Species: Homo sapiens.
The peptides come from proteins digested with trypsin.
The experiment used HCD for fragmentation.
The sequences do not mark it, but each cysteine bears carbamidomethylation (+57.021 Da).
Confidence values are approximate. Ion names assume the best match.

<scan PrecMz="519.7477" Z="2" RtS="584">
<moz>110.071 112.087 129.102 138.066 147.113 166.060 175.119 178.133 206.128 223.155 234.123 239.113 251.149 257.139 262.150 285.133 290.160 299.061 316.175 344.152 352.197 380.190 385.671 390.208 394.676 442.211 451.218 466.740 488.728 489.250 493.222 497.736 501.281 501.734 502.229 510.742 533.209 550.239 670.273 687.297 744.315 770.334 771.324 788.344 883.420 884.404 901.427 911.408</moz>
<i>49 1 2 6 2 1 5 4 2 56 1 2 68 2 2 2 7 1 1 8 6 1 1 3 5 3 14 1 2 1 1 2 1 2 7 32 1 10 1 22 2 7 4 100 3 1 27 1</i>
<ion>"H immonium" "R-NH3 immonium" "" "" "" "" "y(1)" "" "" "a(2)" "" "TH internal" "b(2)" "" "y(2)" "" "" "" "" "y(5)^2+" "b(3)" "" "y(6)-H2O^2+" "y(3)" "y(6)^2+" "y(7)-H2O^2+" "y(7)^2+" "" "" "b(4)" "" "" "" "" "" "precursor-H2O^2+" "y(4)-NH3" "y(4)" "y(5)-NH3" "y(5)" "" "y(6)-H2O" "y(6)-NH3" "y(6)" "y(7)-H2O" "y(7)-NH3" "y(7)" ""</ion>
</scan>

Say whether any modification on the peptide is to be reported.
The answer is no.

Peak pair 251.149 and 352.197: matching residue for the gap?
Gap of 101.048 observed, consistent with residue mass 101.048 for threonine (T).

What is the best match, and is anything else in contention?
1. HLTHCQSR (confidence 99%)